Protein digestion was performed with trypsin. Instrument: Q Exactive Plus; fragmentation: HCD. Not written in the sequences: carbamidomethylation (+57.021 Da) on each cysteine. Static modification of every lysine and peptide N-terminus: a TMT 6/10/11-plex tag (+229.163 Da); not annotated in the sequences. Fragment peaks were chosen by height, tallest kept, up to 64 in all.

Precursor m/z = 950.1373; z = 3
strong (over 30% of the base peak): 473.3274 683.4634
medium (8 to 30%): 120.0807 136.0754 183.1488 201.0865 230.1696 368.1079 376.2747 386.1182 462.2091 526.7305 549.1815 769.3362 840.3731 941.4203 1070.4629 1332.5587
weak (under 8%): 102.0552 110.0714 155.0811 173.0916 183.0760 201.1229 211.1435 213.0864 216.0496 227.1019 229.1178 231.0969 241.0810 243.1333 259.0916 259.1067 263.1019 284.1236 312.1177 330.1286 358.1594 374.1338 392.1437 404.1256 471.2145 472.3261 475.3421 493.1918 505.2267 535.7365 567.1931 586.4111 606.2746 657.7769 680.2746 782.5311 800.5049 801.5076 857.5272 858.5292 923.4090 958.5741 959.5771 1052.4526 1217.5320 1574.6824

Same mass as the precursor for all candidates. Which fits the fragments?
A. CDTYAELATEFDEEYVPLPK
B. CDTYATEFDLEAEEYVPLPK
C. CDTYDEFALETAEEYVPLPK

CDTYATEFDLEAEEYVPLPK, candidate B.

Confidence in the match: firm
Interpreted peaks: 376.2747 (y1) | 473.3274 (y2) | 586.4111 (y3) | 683.4634 (y4) | 782.5311 (y5) | 505.2267 (b2) | 606.2746 (b3) | 769.3362 (b4) | 840.3731 (b5) | 941.4203 (b6) | 1070.4629 (b7) | 1217.5320 (b8) | 1332.5587 (b9) | 1574.6824 (b11) | 923.4090 (b6-H2O) | 1052.4526 (b7-H2O) | 155.0811 (internal AT-H2O) | 173.0916 (internal AT) | 183.0760 (internal EA-H2O) | 183.1488 (internal PL-CO) | 201.0865 (internal EA) | 201.1229 (internal DL-CO) | 211.1435 (internal PL) | 213.0864 (internal TE-H2O) | 229.1178 (internal DL) | 231.0969 (internal TE) | 241.0810 (internal EE-H2O) | 243.1333 (internal LE) | 259.0916 (internal EE) | 263.1019 (internal FD) | 312.1177 (internal EAE-H2O) | 330.1286 (internal EAE) | 358.1594 (internal DLE) | 374.1338 (internal EFD-H2O) | 392.1437 (internal EFD) | 493.1918 (internal TEFD) | 102.0552 (immonium E) | 120.0807 (immonium F) | 136.0754 (immonium Y) | 230.1696 (whole tag)